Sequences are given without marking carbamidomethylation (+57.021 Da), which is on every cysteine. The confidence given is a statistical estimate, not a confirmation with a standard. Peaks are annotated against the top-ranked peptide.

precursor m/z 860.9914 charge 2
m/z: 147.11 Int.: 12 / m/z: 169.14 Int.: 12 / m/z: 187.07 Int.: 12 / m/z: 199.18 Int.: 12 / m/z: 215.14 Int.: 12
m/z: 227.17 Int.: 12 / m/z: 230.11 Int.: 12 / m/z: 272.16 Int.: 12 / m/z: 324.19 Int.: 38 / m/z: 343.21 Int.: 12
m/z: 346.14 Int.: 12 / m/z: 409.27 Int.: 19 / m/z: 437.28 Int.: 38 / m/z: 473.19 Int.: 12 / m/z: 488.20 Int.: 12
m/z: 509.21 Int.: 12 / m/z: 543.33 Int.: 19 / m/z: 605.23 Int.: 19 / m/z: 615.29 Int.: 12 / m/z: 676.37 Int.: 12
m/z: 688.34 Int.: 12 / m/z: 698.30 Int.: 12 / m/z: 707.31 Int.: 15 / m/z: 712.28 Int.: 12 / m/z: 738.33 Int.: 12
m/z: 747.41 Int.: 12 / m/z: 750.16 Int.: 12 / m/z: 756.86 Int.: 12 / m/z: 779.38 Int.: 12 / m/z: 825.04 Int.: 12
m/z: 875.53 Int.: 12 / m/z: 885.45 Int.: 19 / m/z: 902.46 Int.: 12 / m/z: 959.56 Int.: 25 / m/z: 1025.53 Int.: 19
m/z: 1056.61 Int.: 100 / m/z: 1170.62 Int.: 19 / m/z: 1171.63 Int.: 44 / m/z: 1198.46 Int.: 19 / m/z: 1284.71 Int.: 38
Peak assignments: 1056.61 -> y11; 1171.63 -> y12; 437.28 -> b4; 324.19 -> b3; 1284.71 -> y13; 959.56 -> y10; 147.11 -> y1; 272.16 -> int. LAS; 346.14 -> int. SGSN; 676.37 -> y7; 747.41 -> y8
Interpretation: [Gln->pyro-Glu]-QVLLLDPVLASGSNAIK (confident)
Modified residues: cyclisation to pyroglutamate on the N-terminus
Chemical formula: C78H133N19O24
Theoretical neutral mass: 1719.9771 Da
Error: -5.1 ppm
Cleavages seen: 8 of 16
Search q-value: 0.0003
Observed mass: 1719.968 Da
Residues the ladder does not order: Q1-L3, V8-L9, S11-I16

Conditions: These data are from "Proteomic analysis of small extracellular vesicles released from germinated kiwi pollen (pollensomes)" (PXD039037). The sample material stems from Actinidia chinensis. The sample: material: extracellular vesicles from pollen; treatment: germinated pollen; medium: germination medium (10% sucrose, boric acid, calcium nitrate). Digestion: trypsin. For these measurements the instrument was TripleTOF 6600.